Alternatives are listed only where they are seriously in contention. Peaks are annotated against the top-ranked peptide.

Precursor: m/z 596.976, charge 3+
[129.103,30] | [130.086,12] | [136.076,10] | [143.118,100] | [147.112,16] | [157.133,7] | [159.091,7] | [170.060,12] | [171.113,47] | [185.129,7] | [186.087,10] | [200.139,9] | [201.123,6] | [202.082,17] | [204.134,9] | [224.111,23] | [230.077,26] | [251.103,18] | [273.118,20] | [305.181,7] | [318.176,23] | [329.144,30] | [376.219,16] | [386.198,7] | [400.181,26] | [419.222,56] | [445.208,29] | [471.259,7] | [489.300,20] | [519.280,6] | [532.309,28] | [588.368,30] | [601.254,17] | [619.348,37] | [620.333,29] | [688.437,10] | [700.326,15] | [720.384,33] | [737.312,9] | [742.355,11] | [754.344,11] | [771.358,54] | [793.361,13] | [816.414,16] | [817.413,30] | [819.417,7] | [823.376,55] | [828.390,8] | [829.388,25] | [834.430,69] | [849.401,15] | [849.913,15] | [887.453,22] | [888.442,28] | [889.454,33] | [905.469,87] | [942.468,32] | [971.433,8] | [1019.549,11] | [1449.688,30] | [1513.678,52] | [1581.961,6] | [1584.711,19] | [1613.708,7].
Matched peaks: 147.112 is y1 +K; 318.176 is y3 +GN; 419.222 is y4 +T; 532.309 is y5 +L; 619.348 is y6 +S; 720.384 is y7 +T; 834.430 is y8 +N; 905.469 is y9 +A; 171.113 is b2 +AV; 400.181 is b4 +ND; 700.326 is b7 +VSN; 771.358 is b8 +A; 129.103 is y1-18; 130.086 is y1-17; 816.414 is y8-18; 817.413 is y8-17; 887.453 is y9-18; 888.442 is y9-17; 754.344 is b8-17; 143.118 is a2; 157.133 is int. AL-28; 185.129 is int. AL; 186.087 is int. NA; 201.123 is int. SL; 202.082 is int. SN; 230.077 is int. ND; 273.118 is int. SNA; 329.144 is int. VND
Candidates, best first: {"AVNDVSNALANTSLTGNK": "secure, 99%"}
Modified residues: none | Calculated monoisotopic mass: 1787.9014 Da | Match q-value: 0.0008 | Protein match: RRM domain-containing protein (SMACR_04785, A0A8S9A4D6) | Location: 15-32 | Neutral mass: 1787.906 Da | Specificity: one end was not made by the enzyme | Order taken from the database: A1-V2, N3-D4, V5-N7, G16-N17

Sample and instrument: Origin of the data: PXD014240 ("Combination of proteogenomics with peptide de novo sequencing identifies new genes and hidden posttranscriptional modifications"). The sample was sourced from Sordaria macrospora. Sample conditions: strain: R19027 (wild type); genotype: wild type; genome: PRJNA391581; material: mycelium; time: 7 days; medium: BMM liquid medium; method: trypsin digestion, pH 8. Proteins were subjected to digestion with trypsin.